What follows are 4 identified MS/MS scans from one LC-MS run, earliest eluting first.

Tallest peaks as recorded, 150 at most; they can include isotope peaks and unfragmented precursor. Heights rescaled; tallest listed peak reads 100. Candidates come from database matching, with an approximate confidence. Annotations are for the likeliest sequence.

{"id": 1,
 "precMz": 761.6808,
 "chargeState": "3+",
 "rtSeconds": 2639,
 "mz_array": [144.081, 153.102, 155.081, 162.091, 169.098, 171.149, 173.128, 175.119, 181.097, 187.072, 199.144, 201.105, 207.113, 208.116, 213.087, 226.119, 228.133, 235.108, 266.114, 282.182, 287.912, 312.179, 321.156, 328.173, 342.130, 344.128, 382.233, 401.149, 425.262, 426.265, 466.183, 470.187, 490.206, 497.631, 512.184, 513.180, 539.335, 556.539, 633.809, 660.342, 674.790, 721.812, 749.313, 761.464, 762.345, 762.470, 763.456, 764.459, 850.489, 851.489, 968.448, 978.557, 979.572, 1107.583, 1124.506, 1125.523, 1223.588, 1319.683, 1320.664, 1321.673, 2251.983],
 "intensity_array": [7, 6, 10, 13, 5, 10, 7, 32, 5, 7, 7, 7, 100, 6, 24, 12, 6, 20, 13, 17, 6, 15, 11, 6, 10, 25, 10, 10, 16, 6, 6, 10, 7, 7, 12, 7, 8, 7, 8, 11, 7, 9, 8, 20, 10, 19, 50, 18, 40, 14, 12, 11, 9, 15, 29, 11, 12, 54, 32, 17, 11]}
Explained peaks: 175.12 y1 +R, 312.18 y2 +H, 425.26 y3 +L, 763.46 y6 +PQI, 382.23 y6²⁺, 850.49 y7 +S, 978.56 y8 +Q, 1107.58 y9 +E, 1319.68 y11 +PD, 660.34 y11²⁺, 235.11 b2 +SF, 207.11 a2, 155.08 int. GP, 187.07 int. EG, 213.09 int. PD, 226.12 int. PQ, 342.13 int. EPD, 344.13 int. PMD, 401.15 int. GPMD, 470.19 int. PDEQ, 208.12 a2 isotope, 426.27 y3 isotope, 764.46 y6 isotope, 851.49 y7 isotope
Possible identities:
#1 SFEGPMDAEPDEQSPQILHR (prob. 90%)

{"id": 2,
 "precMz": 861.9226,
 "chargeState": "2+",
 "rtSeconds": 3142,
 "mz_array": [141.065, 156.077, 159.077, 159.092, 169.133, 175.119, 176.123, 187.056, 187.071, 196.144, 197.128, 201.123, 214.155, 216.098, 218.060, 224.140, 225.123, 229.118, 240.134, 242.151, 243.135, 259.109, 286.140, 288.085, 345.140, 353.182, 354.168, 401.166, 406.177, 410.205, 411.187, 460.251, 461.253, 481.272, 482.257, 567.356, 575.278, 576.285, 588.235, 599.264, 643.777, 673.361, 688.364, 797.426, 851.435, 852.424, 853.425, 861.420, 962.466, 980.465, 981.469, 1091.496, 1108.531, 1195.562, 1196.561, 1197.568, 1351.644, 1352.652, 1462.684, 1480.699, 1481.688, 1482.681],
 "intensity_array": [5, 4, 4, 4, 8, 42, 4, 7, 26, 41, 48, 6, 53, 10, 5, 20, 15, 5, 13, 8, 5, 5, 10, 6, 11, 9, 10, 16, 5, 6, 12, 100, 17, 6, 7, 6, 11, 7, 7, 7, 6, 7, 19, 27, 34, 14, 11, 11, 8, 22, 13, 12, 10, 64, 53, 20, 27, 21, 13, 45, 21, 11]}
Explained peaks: 175.12 y1 +R, 460.25 y4 +GLD, 575.28 y5 +D, 688.36 y6 +L, 851.44 y7 +Y, 980.47 y8 +E, 1108.53 y9 +Q, 1195.56 y10 +S, 1351.64 y12 +GV, 1480.70 y13 +E, 242.15 b2 +QI, 962.47 y8-H2O, 1091.50 y9-NH3, 1462.68 y13-H2O, 224.14 b2-H2O, 225.12 b2-NH3, 353.18 b3-H2O, 354.17 b3-NH3, 410.21 b4-H2O, 411.19 b4-NH3, 214.16 a2, 852.42 p-H2O²⁺, 861.42 p²⁺, 159.08 int. EG-CO, 187.07 int. EG, 201.12 int. LD-CO, 216.10 int. SQ, 229.12 int. LD, 243.14 int. IE, 286.14 int. EGV, 345.14 int. SQE, 401.17 int. DGLD, 176.12 y1 isotope, 461.25 y4 isotope, 576.29 y5 isotope, 981.47 y8 isotope, 1196.56 y10 isotope, 1197.57 y10 2nd isotope, 1352.65 y12 isotope
Possible identities:
#1 QIEGVSQEYLDGLDR with an M+1 precursor (prob. 99%)

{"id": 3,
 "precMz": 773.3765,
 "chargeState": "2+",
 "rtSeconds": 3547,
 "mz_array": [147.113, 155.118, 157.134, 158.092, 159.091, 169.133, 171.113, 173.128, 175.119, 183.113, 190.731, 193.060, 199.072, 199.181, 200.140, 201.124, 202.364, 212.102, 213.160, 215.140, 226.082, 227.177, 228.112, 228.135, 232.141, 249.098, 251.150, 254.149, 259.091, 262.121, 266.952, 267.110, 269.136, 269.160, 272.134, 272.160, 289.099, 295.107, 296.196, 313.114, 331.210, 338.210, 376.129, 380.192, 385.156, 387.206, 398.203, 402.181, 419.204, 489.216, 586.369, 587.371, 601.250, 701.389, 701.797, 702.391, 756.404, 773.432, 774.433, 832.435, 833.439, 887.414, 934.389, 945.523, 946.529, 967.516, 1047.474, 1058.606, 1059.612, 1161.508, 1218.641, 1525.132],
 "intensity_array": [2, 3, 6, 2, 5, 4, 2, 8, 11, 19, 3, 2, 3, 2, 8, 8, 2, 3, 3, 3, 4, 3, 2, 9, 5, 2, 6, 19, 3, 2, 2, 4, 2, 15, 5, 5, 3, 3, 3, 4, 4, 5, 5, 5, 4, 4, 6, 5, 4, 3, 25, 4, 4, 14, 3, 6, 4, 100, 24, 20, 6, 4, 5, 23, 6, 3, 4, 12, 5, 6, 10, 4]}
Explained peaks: 269.16 y2 +HL, 398.20 y3 +E, 934.39 y7, 1047.47 y8 +L, 1161.51 y9 +N, 201.12 b2 +IS, 272.16 b3 +A, 251.15 y2-H2O, 380.19 y3-H2O, 183.11 b2-H2O, 254.15 b3-H2O, 173.13 a2
Possible identities:
#1 ISAINLDEEYEHL (prob. 99%)

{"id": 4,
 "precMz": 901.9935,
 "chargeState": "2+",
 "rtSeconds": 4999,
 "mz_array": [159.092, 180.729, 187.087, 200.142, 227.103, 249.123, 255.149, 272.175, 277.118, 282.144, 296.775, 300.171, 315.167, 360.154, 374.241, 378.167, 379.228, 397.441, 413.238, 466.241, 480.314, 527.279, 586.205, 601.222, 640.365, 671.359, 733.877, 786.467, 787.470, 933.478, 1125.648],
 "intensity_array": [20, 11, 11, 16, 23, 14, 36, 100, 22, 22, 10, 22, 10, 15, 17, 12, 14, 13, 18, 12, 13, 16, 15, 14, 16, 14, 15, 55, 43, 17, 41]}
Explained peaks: 374.24 y3 +NLK, 786.47 y7, 1125.65 y10 +PEI, 300.17 b2 +WI, 272.18 a2, 227.10 int. PE, 249.12 int. FE-CO, 277.12 int. FE, 360.15 int. FET-H2O, 378.17 int. FET, 413.24 int. IPTT, 527.28 int. PTTIN, 640.37 int. PTTINL, 159.09 imm. W, 787.47 y7 isotope
Possible identities:
#1 WIFETPEIPTTINLK with an M+1 precursor (prob. 85%)

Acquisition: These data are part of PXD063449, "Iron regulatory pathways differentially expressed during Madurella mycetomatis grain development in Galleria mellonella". organism=Madurella mycetomatis. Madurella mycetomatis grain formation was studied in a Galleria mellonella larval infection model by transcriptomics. The sample: strain: MM55; material: mycelia; treatment: iron limitation; time: 7 days; medium: iron-deplete yeast nitrogen base with glucose and glutamine, pH 6.5; extract: SDS lysate, FASP tryptic digest. Protease used: trypsin. Mass spectrometer Q Exactive, fragmentation HCD.